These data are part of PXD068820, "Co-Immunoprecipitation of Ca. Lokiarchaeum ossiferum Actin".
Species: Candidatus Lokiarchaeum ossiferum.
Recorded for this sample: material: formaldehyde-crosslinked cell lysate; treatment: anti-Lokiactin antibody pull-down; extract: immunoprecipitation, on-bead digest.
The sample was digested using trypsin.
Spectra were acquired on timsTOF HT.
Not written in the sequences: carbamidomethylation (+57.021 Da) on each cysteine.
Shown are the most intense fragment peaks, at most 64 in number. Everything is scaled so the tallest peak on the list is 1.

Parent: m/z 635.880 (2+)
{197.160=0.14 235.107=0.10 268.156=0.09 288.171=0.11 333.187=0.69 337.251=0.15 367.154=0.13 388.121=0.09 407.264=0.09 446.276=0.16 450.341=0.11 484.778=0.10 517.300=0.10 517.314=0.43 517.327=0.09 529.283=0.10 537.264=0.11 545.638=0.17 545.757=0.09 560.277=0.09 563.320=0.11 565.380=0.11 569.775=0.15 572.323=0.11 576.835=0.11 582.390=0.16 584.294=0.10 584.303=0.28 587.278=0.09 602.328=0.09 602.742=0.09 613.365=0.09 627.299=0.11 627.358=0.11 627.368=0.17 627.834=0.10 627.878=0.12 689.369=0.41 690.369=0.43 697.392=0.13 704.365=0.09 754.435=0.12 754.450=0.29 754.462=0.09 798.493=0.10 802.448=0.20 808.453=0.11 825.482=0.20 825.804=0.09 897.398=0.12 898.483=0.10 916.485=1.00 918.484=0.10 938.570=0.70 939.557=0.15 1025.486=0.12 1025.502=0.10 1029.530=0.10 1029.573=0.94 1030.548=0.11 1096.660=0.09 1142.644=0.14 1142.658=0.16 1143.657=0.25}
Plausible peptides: {"KIINIGDAIWK": "near certain"}
Chemical formula: C60H99N15O15; Intensity explained: 45%; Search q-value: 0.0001; From protein: SHSP domain-containing protein (NEF87_001540, A0ABY6HP02); Residues: 80-90; Taxon: Candidatus Lokiarchaeum; Measured neutral mass: 1269.745 Da; Order taken from the database: G6-D7, W10-K11
Peak annotations:
{197.160=0.14 [none] 235.107=0.10 [none] 268.156=0.09 [none] 288.171=0.11 [none] 333.187=0.69 [none] 337.251=0.15 [none] 367.154=0.13 [none] 388.121=0.09 [none] 407.264=0.09 [none] 446.276=0.16 [y3] 450.341=0.11 [none] 484.778=0.10 [none] 517.300=0.10 [none] 517.314=0.43 [y4] 517.327=0.09 [none] 529.283=0.10 [none] 537.264=0.11 [none] 545.638=0.17 [none] 545.757=0.09 [none] 560.277=0.09 [none] 563.320=0.11 [y10-NH3^2] 565.380=0.11 [b5-NH3] 569.775=0.15 [none] 572.323=0.11 [none] 576.835=0.11 [none] 582.390=0.16 [b5] 584.294=0.10 [none] 584.303=0.28 [none] 587.278=0.09 [none] 602.328=0.09 [none] 602.742=0.09 [none] 613.365=0.09 [none] 627.299=0.11 [none] 627.358=0.11 [none] 627.368=0.17 [precursor-NH3^2] 627.834=0.10 [none] 627.878=0.12 [none] 689.369=0.41 [y6] 690.369=0.43 [none] 697.392=0.13 [none] 704.365=0.09 [none] 754.435=0.12 [none] 754.450=0.29 [b7] 754.462=0.09 [none] 798.493=0.10 [none] 802.448=0.20 [y7] 808.453=0.11 [b8-NH3] 825.482=0.20 [b8] 825.804=0.09 [none] 897.398=0.12 [none] 898.483=0.10 [y8-H2O] 916.485=1.00 [y8] 918.484=0.10 [none] 938.570=0.70 [b9] 939.557=0.15 [none] 1025.486=0.12 [none] 1025.502=0.10 [none] 1029.530=0.10 [none] 1029.573=0.94 [y9] 1030.548=0.11 [none] 1096.660=0.09 [none] 1142.644=0.14 [none] 1142.658=0.16 [y10] 1143.657=0.25 [none]}